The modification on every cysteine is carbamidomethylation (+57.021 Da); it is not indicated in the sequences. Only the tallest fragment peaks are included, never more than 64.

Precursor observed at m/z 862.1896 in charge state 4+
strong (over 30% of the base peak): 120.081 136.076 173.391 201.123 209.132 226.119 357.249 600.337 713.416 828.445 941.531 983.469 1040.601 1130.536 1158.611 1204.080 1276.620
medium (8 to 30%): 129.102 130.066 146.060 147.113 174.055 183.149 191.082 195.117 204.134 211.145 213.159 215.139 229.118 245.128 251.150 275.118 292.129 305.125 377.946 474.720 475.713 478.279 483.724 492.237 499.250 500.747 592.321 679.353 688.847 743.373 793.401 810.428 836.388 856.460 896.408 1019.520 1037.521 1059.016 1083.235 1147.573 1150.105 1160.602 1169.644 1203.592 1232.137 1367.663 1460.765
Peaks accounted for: 147.113 y1, 357.249 y3, 600.337 y6, 713.416 y7, 828.445 y8, 941.531 y9, 1040.601 y10, 1169.644 y11, 1460.765 y13, 1158.611 y21 2+, 1232.137 y22 2+, 251.150 b2, 478.279 b4, 592.321 b5, 679.353 b6, 793.401 b7, 983.469 b8, 492.237 b8 2+, 1130.536 b9, 1203.592 b20 2+, 129.102 y1-H2O, 1150.105 y21-NH3 2+, 483.724 b8-NH3 2+, 183.149 internal PI-CO, 201.123 internal EV-CO, 211.145 internal PI, 213.159 internal VI, 229.118 internal EV, 245.128 internal FP, 292.129 internal YQ, 305.125 internal NW[Trp->Kynurenin], 499.250 internal PEGSK, 120.081 imm. F, 136.076 imm. Y
Peptide matches:
1. LHNLNSNW[Trp->Kynurenin]FPEGSKPFIYQEVIDLGGEPIK (confidence 90%)
Modified residues: oxidation to kynurenine on W8; Monoisotopic mass: 3444.7354 Da; Share of listed intensity explained: 63%; Cleavages seen: 16 of 29; Observed mass: 3444.729 Da; Order not shown by the fragments: L1-H2, N3-L4, P10-I17, Y18-Q19, G25-E27, P28-I29

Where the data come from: Sample conditions: organism: human gut microbiota; material: fecal microbes (stool). The protease used was trypsin. MS instrument: Orbitrap Fusion | fragmentation: HCD.